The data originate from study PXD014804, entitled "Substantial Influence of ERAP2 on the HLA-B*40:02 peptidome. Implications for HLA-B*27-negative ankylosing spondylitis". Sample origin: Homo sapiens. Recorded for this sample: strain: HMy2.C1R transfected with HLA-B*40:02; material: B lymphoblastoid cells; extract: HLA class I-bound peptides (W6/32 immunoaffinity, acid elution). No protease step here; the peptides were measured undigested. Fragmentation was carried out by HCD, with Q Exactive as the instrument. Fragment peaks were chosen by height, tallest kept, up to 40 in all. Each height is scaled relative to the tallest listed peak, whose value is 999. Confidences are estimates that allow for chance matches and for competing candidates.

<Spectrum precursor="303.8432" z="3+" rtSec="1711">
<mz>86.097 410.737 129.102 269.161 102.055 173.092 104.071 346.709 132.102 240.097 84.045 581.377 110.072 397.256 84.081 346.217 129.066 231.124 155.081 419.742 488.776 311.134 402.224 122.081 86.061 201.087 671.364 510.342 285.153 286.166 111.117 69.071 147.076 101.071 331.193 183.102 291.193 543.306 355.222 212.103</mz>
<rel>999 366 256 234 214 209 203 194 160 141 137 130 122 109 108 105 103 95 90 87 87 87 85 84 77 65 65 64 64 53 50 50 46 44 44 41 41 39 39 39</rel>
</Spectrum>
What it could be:
1. AEQAIKHL | moderate
2. AEQALKHL | very low
Precursor neutral mass: 908.508 Da
Interpreted peaks for the leading candidate: 132.10 (y1), 269.16 (y2), 397.26 (y3), 510.34 (y4), 581.38 (y5), 291.19 (y5(2+)), 355.22 (y6(2+)), 419.74 (y7(2+)), 201.09 (b2), 346.71 (y6-17(2+)), 410.74 (y7-18(2+)), 311.13 (b3-18), 173.09 (a2), 84.05 (imm E-18), 84.08 (imm K-17), 86.10 (imm L/I), 101.07 (imm Q), 102.06 (imm E), 110.07 (imm H)